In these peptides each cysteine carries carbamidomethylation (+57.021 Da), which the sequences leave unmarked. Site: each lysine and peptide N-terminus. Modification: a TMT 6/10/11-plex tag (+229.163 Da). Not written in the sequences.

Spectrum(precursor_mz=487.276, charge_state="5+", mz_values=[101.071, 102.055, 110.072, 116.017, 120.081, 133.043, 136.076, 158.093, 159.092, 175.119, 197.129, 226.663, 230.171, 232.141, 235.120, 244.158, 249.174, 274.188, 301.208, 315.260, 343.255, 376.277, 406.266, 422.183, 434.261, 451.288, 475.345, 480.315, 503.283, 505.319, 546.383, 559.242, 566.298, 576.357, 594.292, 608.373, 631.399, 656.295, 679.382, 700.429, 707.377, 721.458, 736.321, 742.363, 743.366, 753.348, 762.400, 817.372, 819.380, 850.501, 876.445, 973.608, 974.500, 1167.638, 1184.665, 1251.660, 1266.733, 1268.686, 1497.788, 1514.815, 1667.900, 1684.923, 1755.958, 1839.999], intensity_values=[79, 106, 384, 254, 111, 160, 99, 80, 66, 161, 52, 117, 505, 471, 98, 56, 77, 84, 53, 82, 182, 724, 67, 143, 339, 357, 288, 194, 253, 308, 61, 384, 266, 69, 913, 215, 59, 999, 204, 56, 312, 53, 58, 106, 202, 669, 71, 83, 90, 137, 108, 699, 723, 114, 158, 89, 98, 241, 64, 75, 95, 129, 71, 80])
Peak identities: 376.277: y1 | 230.171: tag ion | 110.072: immonium H | 505.319: y2 | 1684.923: b12 | 120.081: immonium F | 876.445: b6 | 102.055: immonium E | 1667.900: b12-NH3 | 1514.815: b10 | 1755.958: b13 | 762.400: b5 | 576.357: y3 | 1497.788: b10-NH3 | 244.158: y2-H2O++ | 301.208: b1
Plausible peptides:
1. AANFENHSGKLGATAEK 99%
Modified residues: only the fixed ones
Explained intensity: 21%
Bond coverage: 9 of 16
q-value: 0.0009
Source protein: Vinculin (VCL, P18206)
Residues: 630-646
Protein's organism: Homo sapiens
Order not shown by the fragments: A2-E5, H7-K10, L11-G12

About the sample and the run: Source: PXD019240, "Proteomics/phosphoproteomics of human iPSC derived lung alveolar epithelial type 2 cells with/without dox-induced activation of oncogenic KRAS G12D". The sample originates from Homo sapiens. Sample conditions: strain: iPSC line with NKX2-1 GFP and SFTPC tdTomato reporters; material: iPSC-derived alveolar epithelial type 2 cells; genotype: doxycycline-inducible KRAS G12D in AAVS1; extract: whole proteome; tmt mix: doxycycline vs vehicle. Proteins were subjected to digestion with trypsin. MS instrument: Q Exactive HF-X. Processing: isotope clusters collapsed and converted to charge 1; other peaks left as measured.